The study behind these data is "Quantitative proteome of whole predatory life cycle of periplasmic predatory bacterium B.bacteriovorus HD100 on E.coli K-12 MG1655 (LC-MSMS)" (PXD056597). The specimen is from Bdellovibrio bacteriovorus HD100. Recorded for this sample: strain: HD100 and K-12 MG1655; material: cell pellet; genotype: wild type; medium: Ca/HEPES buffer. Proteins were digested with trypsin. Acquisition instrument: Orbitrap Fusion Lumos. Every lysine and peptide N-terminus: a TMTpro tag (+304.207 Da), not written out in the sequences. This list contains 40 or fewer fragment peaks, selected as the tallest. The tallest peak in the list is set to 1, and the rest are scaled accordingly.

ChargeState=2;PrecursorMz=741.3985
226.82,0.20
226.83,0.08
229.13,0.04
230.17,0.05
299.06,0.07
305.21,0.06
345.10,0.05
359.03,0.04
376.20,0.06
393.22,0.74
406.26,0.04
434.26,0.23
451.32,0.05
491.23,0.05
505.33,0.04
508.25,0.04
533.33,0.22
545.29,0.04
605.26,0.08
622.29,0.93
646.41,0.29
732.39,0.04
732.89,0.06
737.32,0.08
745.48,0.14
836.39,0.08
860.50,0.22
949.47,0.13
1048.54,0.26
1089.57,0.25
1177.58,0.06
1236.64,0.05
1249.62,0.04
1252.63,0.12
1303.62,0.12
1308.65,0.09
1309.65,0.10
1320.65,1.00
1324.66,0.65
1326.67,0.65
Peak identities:
622.29	y5
393.22	y3
646.41	b3
1048.54	y9
1089.57	b7
434.26	b1
860.50	b5
533.33	b2
745.48	b4
949.47	y8
737.32	y6
605.26	y5-NH3
836.39	y7
376.20	y3-NH3
732.89	parent-NH3++
305.21	intact tag
491.23	y4-NH3
1236.64	b8
345.10	internal DND
505.33	a2
732.39	parent-H2O++
406.26	a1
508.25	y4
229.13	y2-NH3
Interpretation: EVLVDNDFAR
P(correct): 99%
Mass error: -1.5 ppm | Intensity explained: 55% | Source protein: PNPLA domain-containing protein (Bd3882, Q6MGP2) | Organism: Bdellovibrio bacteriovorus